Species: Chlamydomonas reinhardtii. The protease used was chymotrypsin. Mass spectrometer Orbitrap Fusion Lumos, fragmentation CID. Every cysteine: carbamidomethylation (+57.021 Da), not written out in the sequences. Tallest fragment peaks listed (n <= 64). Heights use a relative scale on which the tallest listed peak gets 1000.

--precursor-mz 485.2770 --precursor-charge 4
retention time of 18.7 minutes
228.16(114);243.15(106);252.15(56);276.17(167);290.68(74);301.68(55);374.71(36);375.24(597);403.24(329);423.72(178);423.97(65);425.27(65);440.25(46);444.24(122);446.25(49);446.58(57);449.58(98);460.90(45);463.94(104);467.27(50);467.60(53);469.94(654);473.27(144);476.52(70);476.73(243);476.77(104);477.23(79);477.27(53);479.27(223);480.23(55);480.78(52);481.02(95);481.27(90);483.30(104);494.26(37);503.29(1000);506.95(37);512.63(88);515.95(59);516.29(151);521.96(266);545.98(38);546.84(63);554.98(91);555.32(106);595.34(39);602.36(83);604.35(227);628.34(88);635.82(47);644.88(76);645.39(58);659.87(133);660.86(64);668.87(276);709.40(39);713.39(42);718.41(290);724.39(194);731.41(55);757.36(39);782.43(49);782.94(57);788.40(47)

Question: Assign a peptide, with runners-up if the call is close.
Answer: GVRAVPIRKDDEVQVTR [secure, 99%]

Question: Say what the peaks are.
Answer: 243.15 -> y(4)-18^2, 252.15 -> y(4)^2, 276.17 -> y(2), 290.68 -> b(6)^2, 301.68 -> y(5)^2, 375.24 -> y(3), 403.24 -> b(11)^3, 423.72 -> y(7)^2, 425.27 -> b(8)^2, 446.25 -> b(12)^3, 446.58 -> b(12)^3 iso1, 479.27 -> b(13)^3, 480.78 -> p-18^4, 481.02 -> p-17^4, 481.27 -> p-17^4 iso1, 483.30 -> b(5), 503.29 -> y(4), 521.96 -> b(14)^3, 546.84 -> b(10)^2, 554.98 -> b(15)^3, 555.32 -> b(15)^3 iso1, 595.34 -> b(11)-18^2, 602.36 -> y(5), 604.35 -> b(11)^2, 659.87 -> b(12)-18^2, 668.87 -> b(12)^2, 709.40 -> b(13)-18^2, 713.39 -> y(6)-18, 718.41 -> b(13)^2, 731.41 -> y(6), 782.43 -> b(14)^2, 782.94 -> b(14)^2 iso1

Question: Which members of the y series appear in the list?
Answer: y2, y3, y4, y5, y6 and y7.

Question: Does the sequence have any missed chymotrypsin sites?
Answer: No, none.

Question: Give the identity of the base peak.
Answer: m/z 503.29 represents y(4), namely the last 4 residues (QVTR), charge 1+.